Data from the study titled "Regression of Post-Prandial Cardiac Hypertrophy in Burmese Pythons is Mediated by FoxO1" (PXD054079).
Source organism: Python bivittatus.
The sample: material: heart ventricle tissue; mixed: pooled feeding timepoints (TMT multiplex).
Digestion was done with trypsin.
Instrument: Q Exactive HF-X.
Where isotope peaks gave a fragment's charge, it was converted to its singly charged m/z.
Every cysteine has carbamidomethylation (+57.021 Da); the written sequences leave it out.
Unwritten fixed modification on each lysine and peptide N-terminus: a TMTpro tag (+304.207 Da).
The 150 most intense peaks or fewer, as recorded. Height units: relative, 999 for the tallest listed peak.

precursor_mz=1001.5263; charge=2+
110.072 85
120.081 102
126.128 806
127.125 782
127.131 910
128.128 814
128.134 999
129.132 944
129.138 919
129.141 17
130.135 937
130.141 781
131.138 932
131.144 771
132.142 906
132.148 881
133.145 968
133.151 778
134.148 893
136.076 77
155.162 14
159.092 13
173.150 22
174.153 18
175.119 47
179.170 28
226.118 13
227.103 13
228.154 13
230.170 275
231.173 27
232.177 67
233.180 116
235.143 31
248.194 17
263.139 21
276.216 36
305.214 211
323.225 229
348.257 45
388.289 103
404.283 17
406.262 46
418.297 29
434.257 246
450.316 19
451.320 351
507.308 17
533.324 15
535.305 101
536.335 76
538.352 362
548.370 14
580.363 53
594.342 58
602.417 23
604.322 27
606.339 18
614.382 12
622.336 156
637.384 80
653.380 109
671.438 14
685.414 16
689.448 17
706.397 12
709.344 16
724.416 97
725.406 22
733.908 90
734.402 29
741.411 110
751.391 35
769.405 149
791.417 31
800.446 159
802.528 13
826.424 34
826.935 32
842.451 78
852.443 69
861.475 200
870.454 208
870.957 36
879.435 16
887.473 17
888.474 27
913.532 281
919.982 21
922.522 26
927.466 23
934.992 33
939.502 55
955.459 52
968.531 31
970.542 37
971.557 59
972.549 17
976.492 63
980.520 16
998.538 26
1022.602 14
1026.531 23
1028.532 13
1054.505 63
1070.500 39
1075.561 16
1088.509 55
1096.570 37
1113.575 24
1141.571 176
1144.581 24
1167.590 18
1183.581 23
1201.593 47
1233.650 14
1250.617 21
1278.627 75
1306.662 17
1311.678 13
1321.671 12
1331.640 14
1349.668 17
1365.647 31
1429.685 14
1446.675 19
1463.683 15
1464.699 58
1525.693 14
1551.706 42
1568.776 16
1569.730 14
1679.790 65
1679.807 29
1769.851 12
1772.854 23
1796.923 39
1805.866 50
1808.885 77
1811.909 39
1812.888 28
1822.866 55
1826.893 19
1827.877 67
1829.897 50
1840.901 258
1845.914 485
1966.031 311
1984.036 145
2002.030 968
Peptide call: YVSADSVDHSGEK - 99%
Chemical formula: C74[13C]14H138N18[15N]4O30
Intensity explained: 71%
Bonds covered: 8 of 12
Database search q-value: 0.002
Protein: Myosin heavy chain, cardiac muscle isoform isoform X3 (LOC103050634, A0A9F2QWV4)
Protein positions: 714-726
Organism: Python bivittatus
Neutral mass: 2001.038 Da
Residues the ladder does not order: Y1-A4, D5-S6
Labelled peaks: immonium H = 110.072, reporter = 126.128, reporter = 127.125, reporter = 127.131, reporter = 128.128, reporter = 128.134, reporter = 129.132, reporter = 129.138, reporter = 129.141, reporter = 130.135, reporter = 130.141, reporter = 131.138, reporter = 131.144, reporter = 132.142, reporter = 132.148, reporter = 133.145, reporter = 133.151, reporter = 134.148, immonium Y = 136.076, cleaved tag = 305.214, y1 = 451.320, y2 = 580.363, y3 = 637.384, y4-18 = 706.397, y11-18^2 = 709.344, y4 = 724.416, b4 = 725.406, y5 = 861.475, b6 = 927.466, y6 = 976.492, b7 = 1026.531, y7 = 1075.561, a8 = 1113.575, b8 = 1141.571, y8-18 = 1144.581, b9 = 1278.627, y10-17 = 1331.640, b10 = 1365.647, b12 = 1551.706, prec = 2002.030